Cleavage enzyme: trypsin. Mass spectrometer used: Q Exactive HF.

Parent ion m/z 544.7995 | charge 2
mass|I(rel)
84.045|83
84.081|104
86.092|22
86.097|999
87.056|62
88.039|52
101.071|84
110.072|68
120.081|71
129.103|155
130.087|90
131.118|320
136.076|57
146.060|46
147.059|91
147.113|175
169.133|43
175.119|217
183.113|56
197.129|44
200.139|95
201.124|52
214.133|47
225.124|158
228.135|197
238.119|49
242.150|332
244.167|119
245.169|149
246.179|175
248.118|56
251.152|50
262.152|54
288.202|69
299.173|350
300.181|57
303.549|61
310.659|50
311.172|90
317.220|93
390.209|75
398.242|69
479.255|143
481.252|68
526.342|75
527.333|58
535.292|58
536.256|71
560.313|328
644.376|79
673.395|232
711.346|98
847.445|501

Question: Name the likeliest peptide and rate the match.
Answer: LQC[Propionamide]LGLQSR
Confidence in the match: firm

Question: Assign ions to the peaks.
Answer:
86.097,imm L/I
847.445,y7
299.173,int. GLQ
242.150,b2
560.313,y5
673.395,y6
175.119,y1
225.124,b2-NH3
479.255,y8-H2O++
101.071,imm Q
84.045,imm Q-NH3
390.209,y3
262.152,y2

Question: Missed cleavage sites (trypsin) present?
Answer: None present.

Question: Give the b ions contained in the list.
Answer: b2.

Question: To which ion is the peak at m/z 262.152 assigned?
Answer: m/z: 262.152 | Ion: y2 | Description: the last 2 residues (SR), charge 1+

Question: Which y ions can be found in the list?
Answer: y1, y2, y3, y5, y6 and y7.